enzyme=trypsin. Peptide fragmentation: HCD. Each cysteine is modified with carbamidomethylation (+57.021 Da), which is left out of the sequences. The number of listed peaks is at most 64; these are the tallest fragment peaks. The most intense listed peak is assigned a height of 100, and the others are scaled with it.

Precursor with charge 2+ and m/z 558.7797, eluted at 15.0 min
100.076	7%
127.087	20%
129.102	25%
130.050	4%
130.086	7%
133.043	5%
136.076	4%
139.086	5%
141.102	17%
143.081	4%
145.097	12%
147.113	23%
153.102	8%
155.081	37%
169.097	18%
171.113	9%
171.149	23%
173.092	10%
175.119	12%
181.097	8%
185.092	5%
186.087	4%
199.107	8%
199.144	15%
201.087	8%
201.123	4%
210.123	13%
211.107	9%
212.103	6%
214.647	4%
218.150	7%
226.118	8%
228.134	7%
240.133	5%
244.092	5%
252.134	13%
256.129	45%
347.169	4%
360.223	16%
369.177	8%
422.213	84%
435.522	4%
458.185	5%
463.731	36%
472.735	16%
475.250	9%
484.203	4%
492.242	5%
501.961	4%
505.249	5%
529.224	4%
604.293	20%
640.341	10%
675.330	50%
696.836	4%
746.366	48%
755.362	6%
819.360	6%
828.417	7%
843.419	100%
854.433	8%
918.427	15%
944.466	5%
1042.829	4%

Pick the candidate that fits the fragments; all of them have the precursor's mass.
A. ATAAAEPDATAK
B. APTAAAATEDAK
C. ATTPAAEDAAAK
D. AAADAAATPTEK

Answer C: ATTPAAEDAAAK.

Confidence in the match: secure, 99%
Marked peaks:
129.102  y1-H2O
130.086  y1-NH3
141.102  int. PA-CO
143.081  int. AA
145.097  a2
147.113  y1
155.081  b2-H2O
169.097  int. PA
171.113  int. TP-CO
173.092  b2
181.097  int. TP-H2O
199.107  int. TP
201.087  int. AE
201.123  y2-NH3
218.150  y2
240.133  int. PAA
256.129  b3-H2O
360.223  y4
369.177  int. PAAE
422.213  y9(2+)
463.731  y10-H2O(2+)
472.735  y10(2+)
475.250  y5
484.203  int. PAAED
604.293  y6
675.330  y7
746.366  y8
843.419  y9
944.466  y10